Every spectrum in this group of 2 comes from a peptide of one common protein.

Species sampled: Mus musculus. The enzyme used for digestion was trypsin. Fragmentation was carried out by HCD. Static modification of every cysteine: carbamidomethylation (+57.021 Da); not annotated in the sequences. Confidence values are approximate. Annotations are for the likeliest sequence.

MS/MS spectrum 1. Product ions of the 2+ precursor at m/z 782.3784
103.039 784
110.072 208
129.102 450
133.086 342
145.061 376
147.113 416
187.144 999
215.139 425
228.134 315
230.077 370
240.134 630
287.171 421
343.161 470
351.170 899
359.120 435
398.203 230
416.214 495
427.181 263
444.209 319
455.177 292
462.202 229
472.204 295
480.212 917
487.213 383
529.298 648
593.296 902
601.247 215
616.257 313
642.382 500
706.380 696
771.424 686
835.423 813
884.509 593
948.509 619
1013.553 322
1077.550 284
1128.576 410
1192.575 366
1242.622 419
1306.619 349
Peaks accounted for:
| m/z | ion |
|---|---|
| 147.113 | y1 +K |
| 351.170 | y3 +GM(ox) |
| 480.212 | y4 +E |
| 593.296 | y5 +I |
| 706.380 | y6 +I |
| 835.423 | y7 +E |
| 948.509 | y8 +L |
| 1077.550 | y9 +E |
| 1192.575 | y10 +D |
| 1306.619 | y11 +N |
| 145.061 | b1 +(carb)-T |
| 487.213 | b4 +LND |
| 616.257 | b5 +E |
| 129.102 | y1-H2O |
| 287.171 | y3-CH4SO |
| 416.214 | y4-CH4SO |
| 462.202 | y4-H2O |
| 529.298 | y5-CH4SO |
| 642.382 | y6-CH4SO |
| 771.424 | y7-CH4SO |
| 884.509 | y8-CH4SO |
| 1013.553 | y9-CH4SO |
| 1128.576 | y10-CH4SO |
| 1242.622 | y11-CH4SO |
| 240.134 | b2-H2O |
| 228.134 | int LN |
| 230.077 | int ND |
| 343.161 | int LND |
| 359.120 | int NDE |
| 472.204 | int LNDE |
Call: (carb)-TLNDELEIIEGM(ox)K
Probability correct: 0.90
Alternative assignments: -

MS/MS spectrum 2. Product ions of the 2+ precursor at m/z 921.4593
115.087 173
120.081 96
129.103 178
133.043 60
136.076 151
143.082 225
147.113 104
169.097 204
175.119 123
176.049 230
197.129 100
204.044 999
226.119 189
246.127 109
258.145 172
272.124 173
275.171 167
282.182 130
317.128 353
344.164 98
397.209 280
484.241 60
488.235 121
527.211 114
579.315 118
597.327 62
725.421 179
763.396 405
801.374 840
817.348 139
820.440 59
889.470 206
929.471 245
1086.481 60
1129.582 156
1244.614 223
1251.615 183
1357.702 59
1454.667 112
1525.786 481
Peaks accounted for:
| m/z | ion |
|---|---|
| 147.113 | y1 +K |
| 275.171 | y2 +Q |
| 801.374 | y7 |
| 929.471 | y8 +K |
| 1129.582 | y10 +SL |
| 1244.614 | y11 +D |
| 1357.702 | y12 +L |
| 1525.786 | y14 +PA |
| 763.396 | y14^2+ |
| 204.044 | b1 +(carb)-C |
| 317.128 | b2 +I |
| 129.103 | y1-H2O |
| 258.145 | y2-NH3 |
| 176.049 | a1 |
| 169.097 | int PA |
| 282.182 | int IPA |
| 397.209 | int PALD |
| 484.241 | int PALDS |
| 527.211 | int PANED |
| 597.327 | int PALDSL |
| 133.043 | immonium C(cam) |
Call: (carb)-CIPALDSLKPANEDQK
Probability correct: 0.90
Alternative assignments: -

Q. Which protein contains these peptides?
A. 60 kDa heat shock protein, mitochondrial (Hspd1, P63038).

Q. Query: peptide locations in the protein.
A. TLNDELEIIEGMK (206-218), CIPALDSLKPANEDQK (447-462).

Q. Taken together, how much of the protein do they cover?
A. Coverage by residue: 29 of 573 (5%).